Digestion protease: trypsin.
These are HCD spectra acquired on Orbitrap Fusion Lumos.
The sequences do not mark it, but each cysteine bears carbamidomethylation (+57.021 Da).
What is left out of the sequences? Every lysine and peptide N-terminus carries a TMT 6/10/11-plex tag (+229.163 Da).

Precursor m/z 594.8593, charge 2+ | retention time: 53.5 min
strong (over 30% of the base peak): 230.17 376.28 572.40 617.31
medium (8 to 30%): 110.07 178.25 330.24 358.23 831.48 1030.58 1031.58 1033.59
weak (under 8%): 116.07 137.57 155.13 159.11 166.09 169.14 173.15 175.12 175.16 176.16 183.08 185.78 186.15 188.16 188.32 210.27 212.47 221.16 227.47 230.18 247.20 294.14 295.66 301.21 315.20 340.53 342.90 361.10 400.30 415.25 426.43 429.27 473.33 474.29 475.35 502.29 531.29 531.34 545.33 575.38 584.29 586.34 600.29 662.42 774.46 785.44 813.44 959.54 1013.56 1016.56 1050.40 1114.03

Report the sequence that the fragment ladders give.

Precursor record: m/z 594.8593 | charge 2+ | neutral mass 1187.704 Da.

Take water plus a proton (19.018) as the start and read the y series from the C-terminus:
y1 376.28: +357.26 = K(+229.16)
y2 475.35: +99.07 = V
y3 572.40: +97.05 = P
y5 774.46: +202.06 = a gap that may be A + M, or D + S (this step gives no order)
y6 831.48: +57.02 = G
From the last y ion up to MH+: 357.23 = Q with the terminal +229.16

b series read N-terminus first; origin at a proton (1.007):
b1 358.23: +357.22 = Q with the terminal +229.16
b2 415.25: +57.02 = G
b3 502.29: +87.04 = S
b4 617.31: +115.02 = D
b6 813.44: +196.13 = a gap that may be P + V (this step gives no order)
Beyond the last b ion, up to the whole peptide (MH+, less water): 357.26 = K(+229.16)

Assigned peptide QGSDPVK, theoretical mass 1187.692 Da.

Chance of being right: 0.99
Fragment assignments:
617.31  b4
572.40  y3
230.17  whole tag
376.28  y1
358.23  b1
330.24  a1
831.48  y6
813.44  b6
415.25  b2
785.44  a6
474.29  a3
502.29  b3
600.29  b4-NH3
475.35  y2
586.34  precursor-NH3 2+
774.46  y5